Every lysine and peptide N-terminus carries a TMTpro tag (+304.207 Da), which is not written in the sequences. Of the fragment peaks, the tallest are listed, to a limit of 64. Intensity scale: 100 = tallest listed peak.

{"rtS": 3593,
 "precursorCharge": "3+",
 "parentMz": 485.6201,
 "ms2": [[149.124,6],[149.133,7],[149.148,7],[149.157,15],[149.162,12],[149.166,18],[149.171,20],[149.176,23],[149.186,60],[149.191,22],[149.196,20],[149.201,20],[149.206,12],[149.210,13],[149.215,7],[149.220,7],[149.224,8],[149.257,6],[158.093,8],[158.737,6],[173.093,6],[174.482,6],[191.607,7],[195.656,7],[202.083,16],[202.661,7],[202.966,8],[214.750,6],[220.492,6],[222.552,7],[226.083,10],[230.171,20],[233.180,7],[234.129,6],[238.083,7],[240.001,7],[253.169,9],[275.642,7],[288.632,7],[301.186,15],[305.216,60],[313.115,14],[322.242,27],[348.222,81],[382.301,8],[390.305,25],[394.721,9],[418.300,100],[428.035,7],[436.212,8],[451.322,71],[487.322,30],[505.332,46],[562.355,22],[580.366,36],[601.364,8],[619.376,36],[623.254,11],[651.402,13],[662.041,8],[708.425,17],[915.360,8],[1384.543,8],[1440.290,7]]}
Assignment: LSNQGAEK (99%)
Elemental formula: C50[13C]14H109N13[15N]4O20 | Calculated monoisotopic mass: 1453.8386 Da | Precursor mass error: -0.1 ppm | Share of listed intensity explained: 41% | Backbone bonds with an ion: 7 of 7 | Protein: Capping protein inhibiting regulator of actin like (Cracdl, E9Q3M9) | Species: Mus musculus | Precursor neutral mass: 1453.838 Da
Peaks accounted for: 451.322 is y1+, 580.366 is y2+, 651.402 is y3+, 708.425 is y4+, 418.300 is b1+, 505.332 is b2+, 619.376 is b3+, 562.355 is y2-H2O+, 487.322 is b2-H2O+, 601.364 is b3-H2O+, 390.305 is a1+, 305.216 is tag ion

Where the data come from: Taxonomy: Mus musculus. Cleaved with trypsin. The mass spectrometer was Orbitrap Fusion.